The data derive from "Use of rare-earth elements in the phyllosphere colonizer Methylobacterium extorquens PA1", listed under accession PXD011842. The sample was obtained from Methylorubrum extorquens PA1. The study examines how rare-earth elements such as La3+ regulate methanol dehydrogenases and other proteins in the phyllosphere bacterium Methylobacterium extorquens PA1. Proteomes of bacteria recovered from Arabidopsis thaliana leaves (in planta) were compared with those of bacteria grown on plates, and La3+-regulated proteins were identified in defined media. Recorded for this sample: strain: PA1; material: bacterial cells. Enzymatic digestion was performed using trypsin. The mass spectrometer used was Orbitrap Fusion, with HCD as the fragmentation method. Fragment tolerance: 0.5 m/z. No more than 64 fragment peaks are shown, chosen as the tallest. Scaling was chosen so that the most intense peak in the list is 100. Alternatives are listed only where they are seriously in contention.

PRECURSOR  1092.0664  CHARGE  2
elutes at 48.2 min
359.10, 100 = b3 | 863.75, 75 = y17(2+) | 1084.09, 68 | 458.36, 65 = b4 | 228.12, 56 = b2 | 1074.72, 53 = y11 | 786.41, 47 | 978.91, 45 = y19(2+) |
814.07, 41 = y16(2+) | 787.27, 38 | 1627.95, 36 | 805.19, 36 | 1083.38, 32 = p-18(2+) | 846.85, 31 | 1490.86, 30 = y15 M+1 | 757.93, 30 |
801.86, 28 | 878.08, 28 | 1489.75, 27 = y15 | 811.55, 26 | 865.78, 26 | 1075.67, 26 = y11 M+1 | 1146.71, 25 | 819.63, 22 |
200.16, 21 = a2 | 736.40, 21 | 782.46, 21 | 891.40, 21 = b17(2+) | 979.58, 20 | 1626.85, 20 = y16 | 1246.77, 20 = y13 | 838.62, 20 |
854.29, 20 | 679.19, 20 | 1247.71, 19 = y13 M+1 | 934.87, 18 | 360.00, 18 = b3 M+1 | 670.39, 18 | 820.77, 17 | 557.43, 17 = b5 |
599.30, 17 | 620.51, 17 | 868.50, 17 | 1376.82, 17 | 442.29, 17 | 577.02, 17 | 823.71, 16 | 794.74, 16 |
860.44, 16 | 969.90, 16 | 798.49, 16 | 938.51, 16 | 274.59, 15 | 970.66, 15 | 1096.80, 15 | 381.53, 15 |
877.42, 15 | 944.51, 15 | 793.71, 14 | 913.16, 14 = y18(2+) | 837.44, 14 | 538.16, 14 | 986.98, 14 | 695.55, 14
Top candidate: [Carbamidomethyl]-AVMVVHNETATGVTSNIGAVR
ID confidence: 35%
Alternative assignments: none close